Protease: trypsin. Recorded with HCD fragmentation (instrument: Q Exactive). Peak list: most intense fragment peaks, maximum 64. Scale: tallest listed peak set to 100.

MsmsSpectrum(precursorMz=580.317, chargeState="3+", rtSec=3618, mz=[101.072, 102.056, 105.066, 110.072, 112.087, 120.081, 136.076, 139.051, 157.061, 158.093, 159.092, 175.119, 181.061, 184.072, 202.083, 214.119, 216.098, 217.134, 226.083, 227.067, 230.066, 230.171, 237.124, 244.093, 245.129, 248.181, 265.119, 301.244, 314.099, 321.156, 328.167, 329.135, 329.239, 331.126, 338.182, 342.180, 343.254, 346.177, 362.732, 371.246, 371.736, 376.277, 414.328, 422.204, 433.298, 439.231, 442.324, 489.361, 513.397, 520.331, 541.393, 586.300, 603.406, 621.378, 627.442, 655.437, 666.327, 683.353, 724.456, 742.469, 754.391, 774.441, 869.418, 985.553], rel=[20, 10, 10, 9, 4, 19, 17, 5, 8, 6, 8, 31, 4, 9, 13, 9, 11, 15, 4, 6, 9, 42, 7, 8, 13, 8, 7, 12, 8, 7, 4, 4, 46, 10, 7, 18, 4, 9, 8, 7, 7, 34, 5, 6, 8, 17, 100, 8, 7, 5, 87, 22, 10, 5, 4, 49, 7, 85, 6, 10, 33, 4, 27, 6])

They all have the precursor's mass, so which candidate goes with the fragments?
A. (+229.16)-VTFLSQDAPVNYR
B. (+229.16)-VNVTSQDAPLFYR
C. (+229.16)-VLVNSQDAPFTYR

(C)
Per candidate, the matched b and y ions number 3 for A, 3 for B and 14 for C.

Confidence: very strong
Matched peaks: {"b2": 442.324, "b3": 541.393, "y5": 683.353, "b4": 655.437, "b1": 329.239, "tag ion": 230.171, "y6": 754.391, "y1": 175.119, "y7": 869.418, "y4": 586.300, "immonium Q": 101.072, "immonium F": 120.081, "y5^2": 342.180, "immonium Y": 136.076, "y3": 439.231, "int PF-28": 217.134, "int NS": 202.083, "int PF": 245.129, "a1": 301.244, "int SQ": 216.098, "b5": 742.469, "int SQD": 331.126, "int NS-18": 184.072, "int VN": 214.119, "int PFT": 346.177, "int QD": 244.093, "y2-17": 321.156, "y5-17": 666.327, "int TY": 265.119, "int TY-28": 237.124, "y2": 338.182, "a3": 513.397, "y3-17": 422.204, "y1-17": 158.093, "b7": 985.553, "b5-18": 724.456, "a2": 414.328, "a4": 627.442, "int PFT-18": 328.167, "immonium R-17": 112.087}